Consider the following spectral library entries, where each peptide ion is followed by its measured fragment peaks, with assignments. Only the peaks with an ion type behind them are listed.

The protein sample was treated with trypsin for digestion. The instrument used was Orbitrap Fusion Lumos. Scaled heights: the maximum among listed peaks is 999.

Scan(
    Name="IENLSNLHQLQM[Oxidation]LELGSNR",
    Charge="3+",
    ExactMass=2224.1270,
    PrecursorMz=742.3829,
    peak_list=[(101.071,78,"immonium Q"),(102.055,81,"immonium E"),(110.071,257,"immonium H"),(175.119,221,"y1"),(200.139,273,"internal NL-28"),(215.139,999,"a2"),(226.081,76,"internal EN-18"),(228.134,140,"internal NL"),(243.134,836,"b2"),(244.093,160,"internal EN"),(266.123,142,"internal HQ"),(357.176,526,"b3"),(379.207,84,"internal LHQ"),(433.215,689,"y4"),(452.223,188,"internal SNLH"),(507.270,86,"internal HQLQ"),(546.299,880,"y5"),(654.310,77,"b6-17"),(675.342,712,"y6"),(788.424,558,"y7"),(871.461,480,"y8-64"),(934.985,78,"y16(2+)"),(935.467,399,"y8"),(983.495,138,"y17-17(2+)"),(999.517,455,"y9-64"),(1048.023,87,"y18-17(2+)"),(1063.512,295,"y9"),(1112.603,575,"y10-64"),(1176.597,307,"y10"),(1240.664,525,"y11-64"),(1304.659,344,"y11"),(1377.721,580,"y12-64"),(1441.719,513,"y12"),(1554.812,122,"y13"),(1691.871,385,"y15-64"),(1755.881,740,"y15"),(1919.007,511,"y17-64"),(1982.997,391,"y17")]
)
Reliability: near certain

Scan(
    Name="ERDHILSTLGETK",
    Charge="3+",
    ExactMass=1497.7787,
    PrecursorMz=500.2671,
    peak_list=[(102.055,119,"a1"),(110.071,95,"immonium H"),(129.102,161,"y1-18"),(147.113,151,"y1"),(248.161,156,"y2"),(269.621,192,"b4(2+)"),(326.162,230,"b5(2+)"),(382.706,146,"b6(2+)"),(417.217,73,"b7-18(2+)"),(434.226,210,"y4"),(467.742,106,"b8-18(2+)"),(494.266,90,"parent-18(3+)"),(538.236,999,"b4"),(547.308,105,"y5"),(623.322,78,"a5"),(648.358,144,"y6"),(651.318,234,"b5"),(735.388,515,"y7"),(848.470,301,"y8")]
)
Reliability: near certain

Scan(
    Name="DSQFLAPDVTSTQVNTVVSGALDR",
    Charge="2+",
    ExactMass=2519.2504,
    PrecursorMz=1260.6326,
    peak_list=[(101.071,384,"immonium Q"),(120.080,71,"immonium F"),(129.065,76,"internal GA"),(175.119,320,"y1"),(198.086,62,"internal SQ-18"),(203.066,99,"b2"),(213.086,188,"internal PD"),(216.098,221,"internal SQ"),(233.164,139,"internal FL-28"),(261.159,179,"internal FL"),(276.134,78,"internal QF"),(290.145,72,"y2"),(312.154,192,"internal PDV"),(313.114,335,"b3-18"),(331.124,533,"b3"),(332.196,73,"internal FLA"),(345.153,72,"internal SQF-18"),(363.166,170,"internal SQF"),(403.231,90,"y3"),(413.203,119,"internal PDVT"),(450.199,120,"a4"),(460.186,99,"b4-18"),(478.192,755,"b4"),(531.291,196,"y5"),(563.280,73,"a5"),(573.268,125,"b5-18"),(574.253,76,"b5-17"),(591.276,231,"b5"),(618.318,638,"y6"),(644.297,178,"b6-18"),(662.311,147,"b6"),(717.387,529,"y7"),(816.455,158,"y8"),(917.501,147,"y9"),(1031.546,573,"y10"),(1130.612,346,"y11"),(1241.649,75,"y12-17"),(1258.669,322,"y12"),(1359.721,323,"y13"),(1446.754,356,"y14"),(1547.795,625,"y15"),(1646.874,346,"y16"),(1840.939,95,"y18-18"),(1858.954,999,"y18"),(1929.990,182,"y19")]
)
Reliability: near certain

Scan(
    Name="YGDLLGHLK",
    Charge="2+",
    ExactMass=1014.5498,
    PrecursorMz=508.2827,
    peak_list=[(110.071,51,"immonium H"),(129.102,29,"y1-18"),(130.086,36,"y1-17"),(136.076,999,"immonium Y"),(147.113,59,"y1"),(167.092,16,"internal GH-28"),(193.097,87,"a2"),(195.087,59,"internal GH"),(201.123,39,"internal DL-28"),(221.092,122,"b2"),(229.118,14,"internal DL"),(251.151,31,"internal HL"),(260.196,81,"y2"),(286.139,34,"internal GDL"),(308.171,155,"internal LGH"),(336.118,361,"b3"),(397.254,81,"y3"),(449.200,26,"b4"),(454.277,284,"y4"),(499.772,28,"parent-17(2+)"),(567.360,295,"y5"),(680.445,194,"y6"),(756.367,32,"b7"),(795.471,214,"y7"),(834.480,40,"y8-18"),(852.492,593,"y8"),(869.451,28,"b8")]
)
Reliability: near certain

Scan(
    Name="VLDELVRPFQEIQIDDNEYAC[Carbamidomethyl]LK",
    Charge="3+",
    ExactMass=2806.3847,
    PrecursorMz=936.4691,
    peak_list=[(136.075,83,"immonium Y"),(147.112,111,"y1"),(185.164,707,"a2"),(213.159,260,"b2"),(229.117,93,"internal LD"),(242.150,161,"internal IQ"),(245.076,96,"internal DE"),(260.197,132,"y2"),(328.186,159,"b3"),(345.105,74,"internal DDN"),(358.160,224,"internal LDE"),(359.117,72,"internal DNE"),(373.190,114,"internal PFQ"),(407.158,75,"internal NEY"),(420.227,519,"y3"),(457.230,193,"b4"),(474.150,82,"internal DDNE"),(491.265,386,"y4"),(502.231,115,"internal PFQE"),(570.311,140,"b5"),(654.330,279,"y5"),(663.860,100,"b11(2+)"),(825.481,519,"b7"),(897.408,281,"y7"),(1012.445,212,"y8"),(1069.610,101,"b9"),(1127.462,666,"y9"),(1169.671,90,"a10"),(1197.664,137,"b10"),(1240.556,632,"y10"),(1298.133,151,"y21(2+)"),(1326.701,999,"b11"),(1351.571,77,"y11-17"),(1368.611,92,"y11"),(1411.799,104,"a12"),(1439.790,144,"b12")]
)
Reliability: near certain